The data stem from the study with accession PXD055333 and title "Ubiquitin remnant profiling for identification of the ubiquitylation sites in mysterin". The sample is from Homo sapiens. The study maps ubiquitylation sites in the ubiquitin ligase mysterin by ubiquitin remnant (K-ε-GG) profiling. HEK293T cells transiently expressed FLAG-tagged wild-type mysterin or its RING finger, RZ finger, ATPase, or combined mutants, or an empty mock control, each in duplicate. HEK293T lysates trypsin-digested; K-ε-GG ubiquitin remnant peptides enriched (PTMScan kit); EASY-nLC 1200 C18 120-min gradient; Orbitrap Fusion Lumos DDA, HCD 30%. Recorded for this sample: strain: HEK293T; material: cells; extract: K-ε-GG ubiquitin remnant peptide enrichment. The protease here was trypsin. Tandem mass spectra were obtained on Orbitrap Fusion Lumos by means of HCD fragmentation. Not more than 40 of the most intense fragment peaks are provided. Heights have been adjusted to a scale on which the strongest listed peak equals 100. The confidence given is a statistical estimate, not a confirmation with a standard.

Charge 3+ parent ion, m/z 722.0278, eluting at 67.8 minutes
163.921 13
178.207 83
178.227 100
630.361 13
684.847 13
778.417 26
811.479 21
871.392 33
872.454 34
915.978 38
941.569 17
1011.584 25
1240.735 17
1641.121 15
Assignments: y(13)++ 778.417, y(6) 811.479, y(15)++ 872.454, y(16)++ 915.978, y(8) 1011.584
Proposed peptide: ADFSGMSQTDLSLSK(+114.04)VVHK
ID confidence: highly likely
Also possible: ADFSGMSQTDLSLSKVVHK(+114.04) - less likely
Calculated mass: 2163.0630 Da
Mass error: -0.7 ppm
Bonds covered: 5 of 18
Taxon: Homo sapiens
Neutral mass: 2163.062 Da